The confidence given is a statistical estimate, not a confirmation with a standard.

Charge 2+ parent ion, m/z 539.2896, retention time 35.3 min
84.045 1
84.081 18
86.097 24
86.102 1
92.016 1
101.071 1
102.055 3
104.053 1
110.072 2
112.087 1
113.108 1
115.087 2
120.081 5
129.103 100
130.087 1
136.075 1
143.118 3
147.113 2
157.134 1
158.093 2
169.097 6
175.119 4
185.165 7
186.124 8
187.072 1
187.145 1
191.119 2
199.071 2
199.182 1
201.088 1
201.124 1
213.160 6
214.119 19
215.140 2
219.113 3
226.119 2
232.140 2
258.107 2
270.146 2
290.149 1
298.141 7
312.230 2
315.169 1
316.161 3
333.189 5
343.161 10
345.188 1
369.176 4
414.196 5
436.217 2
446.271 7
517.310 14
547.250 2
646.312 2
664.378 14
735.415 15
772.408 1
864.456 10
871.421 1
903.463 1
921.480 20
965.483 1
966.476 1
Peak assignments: 175.12 = y1; 232.14 = y2; 333.19 = y3; 446.27 = y4; 517.31 = y5; 664.38 = y6; 735.42 = y7; 864.46 = y8; 921.48 = y9; 214.12 = b2; 343.16 = b3; 414.20 = b4; 903.46 = b9; 158.09 = y1-NH3; 316.16 = y3-NH3; 129.10 = a1; 186.12 = a2; 315.17 = a3; 187.07 = internal GE; 187.15 = internal LT-CO; 191.12 = internal AF-CO; 201.09 = internal EA; 215.14 = internal LT; 219.11 = internal AF; 258.11 = internal GEA; 290.15 = internal AFA; 84.05 = imm(E-H2O); 86.10 = imm(L/I); 102.06 = imm(E); 112.09 = imm(R-NH3); 120.08 = imm(F)
Leading candidate: [Carbamidomethyl]-VGEAFALTGR 0.85
PTMs: carbamidomethylation on the N-terminus | Chemical formula: C47H76N14O15 | Calculated monoisotopic mass: 1076.5615 Da | Mass error: +3.0 ppm | Backbone bonds with an ion: 9 of 9 | Observed mass: 1076.565 Da | Order not shown by the fragments: none

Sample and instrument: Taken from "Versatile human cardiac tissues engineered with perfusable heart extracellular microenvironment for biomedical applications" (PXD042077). Sample origin: Sus scrofa domesticus. The sample: material: decellularized heart extracellular matrix hydrogel. The digesting enzyme was trypsin. Instrument: Q Exactive HF (fragmentation by HCD).